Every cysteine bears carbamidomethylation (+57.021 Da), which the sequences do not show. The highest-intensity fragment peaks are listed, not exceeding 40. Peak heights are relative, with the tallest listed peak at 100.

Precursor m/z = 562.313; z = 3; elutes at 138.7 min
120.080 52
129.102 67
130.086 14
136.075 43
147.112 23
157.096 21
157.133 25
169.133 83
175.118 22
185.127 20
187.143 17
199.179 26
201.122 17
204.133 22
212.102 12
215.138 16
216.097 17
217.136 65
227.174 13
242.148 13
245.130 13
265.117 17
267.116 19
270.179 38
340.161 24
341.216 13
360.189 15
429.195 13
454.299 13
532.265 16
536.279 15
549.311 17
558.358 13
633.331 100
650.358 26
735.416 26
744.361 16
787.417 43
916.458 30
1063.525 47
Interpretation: GVLIAIEDLQPNQFK
Confidence: 90%
Elemental formula: C77H125N19O23
Share of listed intensity explained: 36%
Cleavages seen: 6 of 14
Source protein: IQ motif containing GTPase activating protein 1 (IQGAP1, A0A671W2W0)
Order not shown by the fragments: G1-V2, I4-A5, I6-Q10, N12-F14
Ions assigned: [(120.08, "F immonium"), (129.10, "a2"), (130.09, "y1-17"), (147.11, "y1"), (157.10, "b2"), (270.18, "b3"), (340.16, "internal QPN"), (429.20, "internal AIED"), (454.30, "b5"), (536.28, "y4"), (633.33, "y5"), (744.36, "y6-17")]
Looks chimeric with: IMYTIFEHTFQVR (3+, m/z 562.29): y1 175.12, b2 245.13, y4 549.31, y5 650.36, y6 787.42, y7 916.46, y8 1063.53

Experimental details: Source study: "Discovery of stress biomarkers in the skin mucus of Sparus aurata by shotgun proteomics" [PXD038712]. Taxonomy: Sparus aurata. Sample conditions: material: skin mucus; treatment: hypoxia. Digestion enzyme: trypsin. MS/MS acquired on Q Exactive.